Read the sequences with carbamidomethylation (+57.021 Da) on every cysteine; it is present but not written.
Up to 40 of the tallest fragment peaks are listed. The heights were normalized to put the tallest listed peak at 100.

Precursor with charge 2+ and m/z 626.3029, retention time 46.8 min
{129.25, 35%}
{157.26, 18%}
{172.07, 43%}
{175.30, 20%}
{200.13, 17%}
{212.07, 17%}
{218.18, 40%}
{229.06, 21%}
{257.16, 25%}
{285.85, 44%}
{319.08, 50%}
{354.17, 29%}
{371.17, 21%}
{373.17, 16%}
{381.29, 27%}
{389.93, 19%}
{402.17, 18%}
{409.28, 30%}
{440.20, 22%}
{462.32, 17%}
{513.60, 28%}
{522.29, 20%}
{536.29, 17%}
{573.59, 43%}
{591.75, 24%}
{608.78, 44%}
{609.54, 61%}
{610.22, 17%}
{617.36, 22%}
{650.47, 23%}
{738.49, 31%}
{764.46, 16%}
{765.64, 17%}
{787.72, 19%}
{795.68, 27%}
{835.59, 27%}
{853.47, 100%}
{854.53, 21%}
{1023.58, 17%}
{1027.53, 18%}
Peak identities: y1 = 175.30, y4 = 522.29, y5 = 609.54, y6 = 738.49, y7 = 853.47, y9 = 1023.58, b2 = 172.07, b3 = 229.06, b4 = 285.85, y2-NH3 = 257.16, b3-NH3 = 212.07, b5-H2O = 381.29, a5 = 371.17, parent-H2O^2+ = 617.36, y7 isotope = 854.53
Candidate sequences: {"NGGGLN[+0.9840]ESFTVR": "very strong"}
Mods: deamidation on N6
Formula: C52H82N16O20
Theoretical neutral mass: 1250.5891 Da
Matched intensity: 44%
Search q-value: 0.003
From protein: Large ribosomal subunit protein bL19 (rplS, A9W963)
Location: 53-64
Taxon: Methylorubrum extorquens

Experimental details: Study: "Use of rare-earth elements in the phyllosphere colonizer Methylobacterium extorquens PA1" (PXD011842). Species: Methylorubrum extorquens PA1. Sample conditions: strain: PA1; material: bacterial cells. Digestion was done with trypsin. Run on Orbitrap Fusion, fragmented with HCD. Fragments were measured at unit resolution, so match them within 0.5 m/z.